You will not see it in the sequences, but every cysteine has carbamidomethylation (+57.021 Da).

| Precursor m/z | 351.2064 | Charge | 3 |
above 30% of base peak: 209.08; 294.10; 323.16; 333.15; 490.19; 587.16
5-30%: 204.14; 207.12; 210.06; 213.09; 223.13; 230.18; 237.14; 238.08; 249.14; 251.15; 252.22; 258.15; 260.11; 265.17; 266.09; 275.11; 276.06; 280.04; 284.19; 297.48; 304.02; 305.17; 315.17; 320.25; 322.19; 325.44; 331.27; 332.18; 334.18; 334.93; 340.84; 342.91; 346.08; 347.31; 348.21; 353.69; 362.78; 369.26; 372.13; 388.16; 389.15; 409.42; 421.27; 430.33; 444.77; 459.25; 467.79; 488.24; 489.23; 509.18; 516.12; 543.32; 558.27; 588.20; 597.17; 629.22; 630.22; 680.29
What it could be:
1. YAHHLVAIK 90%
PTMs: none; Monoisotopic mass: 1050.5974 Da; Intensity explained: 14%; Bond coverage: 6 of 8; Protein: Probable siderophore transport system ATP-binding protein YusV (yusV, O32188); Location: 208-216; Precursor neutral mass: 1050.597 Da
Fragment assignments:
260.11  y2
331.27  y3
340.84  y6^2
372.13  b3
409.42  y7^2
430.33  y4
509.18  b4
543.32  y5
680.29  y6

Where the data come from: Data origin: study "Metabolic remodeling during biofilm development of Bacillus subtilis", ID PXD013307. Sample origin: Bacillus subtilis subsp. subtilis NCIB 3610 = ATCC 6051 = DSM 10. Sample details: strain: NCIB 3610; material: pellicle biofilm cells; time: 28 h. The protease here was trypsin. Precursor fragmentation: HCD. Fragment m/z values are accurate only to about 0.5.